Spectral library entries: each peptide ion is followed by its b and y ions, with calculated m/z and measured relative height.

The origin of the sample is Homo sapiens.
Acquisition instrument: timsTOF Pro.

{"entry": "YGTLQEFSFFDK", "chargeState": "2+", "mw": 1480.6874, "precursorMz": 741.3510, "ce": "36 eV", "mz": [221.092, 262.140, 322.140, 409.208, 435.224, 556.277, 563.282, 643.309, 692.325, 790.377, 839.393, 919.420, 1047.478, 1073.494, 1160.562, 1261.610, 1318.631, 1335.589], "intensity": [381, 265, 463, 502, 174, 657, 222, 695, 251, 478, 164, 999, 381, 183, 280, 48, 212, 246], "ann": ["b2+", "y2+", "b3+", "y3+", "b4+", "y4+", "b5+", "y5+", "b6+", "y6+", "b7+", "y7+", "y8+", "b9+", "y9+", "y10+", "y11+", "b11+"]}

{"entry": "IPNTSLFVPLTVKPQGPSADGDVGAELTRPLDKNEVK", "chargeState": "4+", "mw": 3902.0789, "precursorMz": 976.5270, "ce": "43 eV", "mz": [245.137, 325.187, 426.235, 489.267, 513.267, 549.817, 617.362, 626.351, 773.419, 846.988, 872.488, 920.992, 942.525, 978.505, 1057.540, 1098.627, 1106.066, 1118.086, 1134.577, 1183.672, 1247.133, 1282.741, 1410.836], "intensity": [67, 533, 193, 286, 606, 180, 726, 293, 480, 313, 286, 300, 146, 999, 300, 153, 326, 480, 107, 380, 613, 246, 340], "ann": ["y4++", "b3+", "b4+", "y4+", "b5+", "y9++", "y5+", "b6+", "b7+", "b16++", "b8+", "y17++", "y8+", "y18++", "y20++", "y9+", "y21++", "b22++", "y22++", "b11+", "y24++", "b12+", "b13+"]}

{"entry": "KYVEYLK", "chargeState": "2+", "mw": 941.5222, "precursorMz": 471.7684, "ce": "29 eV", "mz": [260.197, 423.260, 520.277, 552.303, 651.371, 683.340, 796.424, 814.435], "intensity": [805, 358, 999, 924, 895, 597, 984, 790], "ann": ["y2+", "y3+", "b4+", "y4+", "y5+", "b5+", "b6+", "y6+"]}

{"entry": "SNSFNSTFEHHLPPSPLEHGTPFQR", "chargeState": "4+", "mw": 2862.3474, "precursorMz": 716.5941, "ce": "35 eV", "mz": [289.114, 421.717, 486.238, 547.299, 591.307, 634.823, 637.258, 644.771, 648.346, 683.349, 705.368, 731.875, 749.839, 798.365, 842.427, 925.476, 971.469, 989.998, 1181.606], "intensity": [314, 284, 549, 647, 647, 364, 253, 413, 74, 598, 327, 999, 210, 148, 228, 413, 142, 296, 136], "ann": ["b3+", "y7++", "y8++", "y4+", "y10++", "y11++", "b6+", "b11++", "y5+", "y12++", "y6+", "y13++", "b13++", "b14++", "y7+", "y16++", "y8+", "y17++", "y10+"]}

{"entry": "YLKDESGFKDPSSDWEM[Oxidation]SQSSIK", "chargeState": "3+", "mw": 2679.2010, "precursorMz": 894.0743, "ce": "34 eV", "mz": [463.218, 520.277, 556.258, 562.320, 592.285, 613.772, 649.319, 649.352, 657.288, 684.328, 727.844, 736.351, 749.330, 785.357, 796.387, 878.397, 925.430, 940.441, 942.918, 944.425, 1016.436, 1016.452, 1068.536, 1111.509, 1138.487, 1183.563, 1202.534, 1211.013, 1226.536, 1267.555], "intensity": [776, 635, 999, 435, 928, 400, 364, 540, 999, 599, 353, 317, 694, 470, 529, 835, 529, 658, 623, 705, 564, 623, 270, 540, 729, 517, 482, 118, 259, 529], "ann": ["y8++", "b4+", "y9++", "y5+", "b10++", "y10++", "b5+", "y6+", "y11++", "b12++", "b13++", "b6+", "y13++", "b14++", "y7+", "b15++", "y8+", "b8+", "b16++", "y16++", "b17++", "y18++", "b9+", "y9+", "y20++", "b10+", "y21++", "b21++", "y10+", "b22++"]}

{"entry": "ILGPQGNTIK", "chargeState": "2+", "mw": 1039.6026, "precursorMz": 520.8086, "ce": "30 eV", "mz": [260.197, 284.197, 361.245, 475.287, 532.309, 660.367, 757.420, 781.420, 814.442, 927.526], "intensity": [66, 29, 51, 117, 340, 181, 265, 32, 999, 240], "ann": ["y2+", "b3+", "y3+", "y4+", "y5+", "y6+", "y7+", "b8+", "y8+", "y9+"]}

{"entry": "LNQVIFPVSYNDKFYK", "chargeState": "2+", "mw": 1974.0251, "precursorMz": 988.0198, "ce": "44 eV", "mz": [228.134, 310.176, 356.193, 455.261, 457.245, 568.345, 585.340, 700.366, 715.414, 977.473, 998.567, 1161.630, 1260.626, 1407.694], "intensity": [519, 379, 471, 999, 145, 352, 114, 211, 246, 189, 97, 176, 185, 101], "ann": ["b2+", "y2+", "b3+", "b4+", "y3+", "b5+", "y4+", "y5+", "b6+", "y7+", "b9+", "b10+", "y10+", "y11+"]}